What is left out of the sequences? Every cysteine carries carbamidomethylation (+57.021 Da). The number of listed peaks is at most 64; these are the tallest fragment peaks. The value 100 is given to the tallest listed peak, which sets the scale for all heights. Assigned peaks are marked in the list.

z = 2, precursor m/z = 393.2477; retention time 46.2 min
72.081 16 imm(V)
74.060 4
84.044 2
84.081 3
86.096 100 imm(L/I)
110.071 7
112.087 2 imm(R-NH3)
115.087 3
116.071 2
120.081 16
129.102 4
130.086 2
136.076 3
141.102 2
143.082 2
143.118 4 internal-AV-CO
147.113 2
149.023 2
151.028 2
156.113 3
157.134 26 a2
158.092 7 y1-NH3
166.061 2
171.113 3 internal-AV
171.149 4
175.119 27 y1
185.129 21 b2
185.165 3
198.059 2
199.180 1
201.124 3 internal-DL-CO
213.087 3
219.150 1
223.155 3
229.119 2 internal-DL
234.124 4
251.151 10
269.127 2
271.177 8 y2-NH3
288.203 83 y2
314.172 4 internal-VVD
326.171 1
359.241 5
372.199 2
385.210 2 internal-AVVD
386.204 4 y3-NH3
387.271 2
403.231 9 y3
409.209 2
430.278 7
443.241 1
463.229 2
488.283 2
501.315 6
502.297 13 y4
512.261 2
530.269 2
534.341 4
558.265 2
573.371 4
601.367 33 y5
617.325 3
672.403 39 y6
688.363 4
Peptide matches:
- IAVVDLR (confidence 0.99)
Modified residues: none
Formula: C35H64N10O10
Theoretical neutral mass: 784.4807 Da
Bond coverage: 6 of 6
Probably mixed in: RSQASIFVLR/3 at m/z 392.90, with 372.199 -> b3; 387.271 -> y3; 530.269 -> b5; 534.341 -> y4

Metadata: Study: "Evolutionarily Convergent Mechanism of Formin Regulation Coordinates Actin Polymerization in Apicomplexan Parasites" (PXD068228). Sample: Toxoplasma gondii ME49. Sample conditions: strain: ME49; extract: in-gel tryptic digest. The protease here was trypsin. The instrument was Orbitrap Eclipse.